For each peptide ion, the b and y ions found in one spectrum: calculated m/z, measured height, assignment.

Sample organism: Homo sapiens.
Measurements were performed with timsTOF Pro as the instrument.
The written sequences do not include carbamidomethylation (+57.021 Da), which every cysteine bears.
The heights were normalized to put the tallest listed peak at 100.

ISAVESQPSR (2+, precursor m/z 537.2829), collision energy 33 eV
359.204;47 y_3
487.262;96 y_4
574.294;60 y_5
703.337;100 y_6
802.405;33 y_7
873.442;57 y_8
960.474;49 y_9

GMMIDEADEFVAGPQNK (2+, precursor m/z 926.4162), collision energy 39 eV
261.156;93 y_2
320.110;59 b_3
433.194;91 b_4
486.267;67 y_4
543.289;44 y_5
614.326;100 y_6
677.263;42 b_6
713.394;54 y_7
748.300;23 b_7
860.462;48 y_8
863.327;47 b_8
989.505;42 y_9
992.370;53 b_9
1104.532;68 y_10
1139.438;36 b_10
1175.569;64 y_11
1238.507;58 b_11
1304.612;48 y_12
1419.639;51 y_13

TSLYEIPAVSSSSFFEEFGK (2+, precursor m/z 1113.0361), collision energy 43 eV
351.203;64 y_3
465.234;73 b_4
480.245;90 y_4
594.277;66 b_5
707.361;100 b_6
756.356;88 y_6
804.414;98 b_7
875.451;61 b_8
974.519;65 b_9
990.457;56 y_8
1164.521;18 y_10
1251.553;37 y_11
1322.647;21 b_13
1350.621;57 y_12
1421.658;42 y_13
1518.711;57 y_14